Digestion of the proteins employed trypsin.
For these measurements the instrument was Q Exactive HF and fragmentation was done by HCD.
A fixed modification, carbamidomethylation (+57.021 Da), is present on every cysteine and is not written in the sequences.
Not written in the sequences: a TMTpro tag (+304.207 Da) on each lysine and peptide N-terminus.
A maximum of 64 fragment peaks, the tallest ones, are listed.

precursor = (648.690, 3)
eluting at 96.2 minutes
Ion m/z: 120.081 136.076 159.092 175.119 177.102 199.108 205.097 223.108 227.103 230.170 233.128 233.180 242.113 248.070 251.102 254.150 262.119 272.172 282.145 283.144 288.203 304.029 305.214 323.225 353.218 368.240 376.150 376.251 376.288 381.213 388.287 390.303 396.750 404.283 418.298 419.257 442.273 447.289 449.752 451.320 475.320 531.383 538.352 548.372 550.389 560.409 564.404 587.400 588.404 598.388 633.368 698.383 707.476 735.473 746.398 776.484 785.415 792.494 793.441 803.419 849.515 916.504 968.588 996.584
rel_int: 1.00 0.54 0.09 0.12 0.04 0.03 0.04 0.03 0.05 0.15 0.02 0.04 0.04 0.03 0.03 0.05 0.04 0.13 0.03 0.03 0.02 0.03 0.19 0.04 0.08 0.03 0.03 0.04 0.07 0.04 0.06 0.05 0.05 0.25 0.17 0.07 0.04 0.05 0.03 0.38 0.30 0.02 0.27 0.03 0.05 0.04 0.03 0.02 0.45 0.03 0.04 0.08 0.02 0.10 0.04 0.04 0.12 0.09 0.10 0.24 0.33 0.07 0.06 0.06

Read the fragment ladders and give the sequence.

At charge 3+, a precursor m/z of 648.690 gives a neutral mass of 1943.048 Da.

From the C-terminus, the y series, with water plus one proton (19.018) as its origin:
y1 451.320: +432.302 = K(+304.21)
y2 538.352: +87.032 = S
y3 698.383: +160.031 = C(+57.02)
y4 785.415: +87.032 = S
The gap from the last y ion to the whole peptide (MH+) is 1158.64, which corresponds to a stretch that the mass alone does not identify

Series: b; read from: N-terminus; start: a proton (1.007):
b1 404.283: +403.276 = V with the terminal +304.21
b2 475.320: +71.037 = A
b3 588.404: +113.084 = L/I
b4 735.473: +147.069 = F
b5 792.494: +57.021 = G
b6 849.515: +57.021 = G
b7 996.584: +147.069 = F

Between the cleavages of b 996.584 and y 785.415, by the precursor mass: 163.06 = Y

With a calculated mass of 1943.047 Da, VALFGGFYSCSK is the matched peptide. Caveat: nothing in these steps tells L from I.

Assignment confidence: firm
Annotation: 120.081 is imm. F | 136.076 is imm. Y | 177.102 is int(FG-CO) | 205.097 is int(FG) | 223.108 is int(YS-CO) | 248.070 is int(SC) | 251.102 is int(YS) | 262.119 is int(FGG) | 305.214 is cleaved tag | 376.288 is a1 | 404.283 is b1 | 451.320 is y1 | 475.320 is b2 | 538.352 is y2 | 560.409 is a3 | 588.404 is b3 | 698.383 is y3 | 707.476 is a4 | 735.473 is b4 | 785.415 is y4 | 792.494 is b5 | 849.515 is b6 | 968.588 is a7 | 996.584 is b7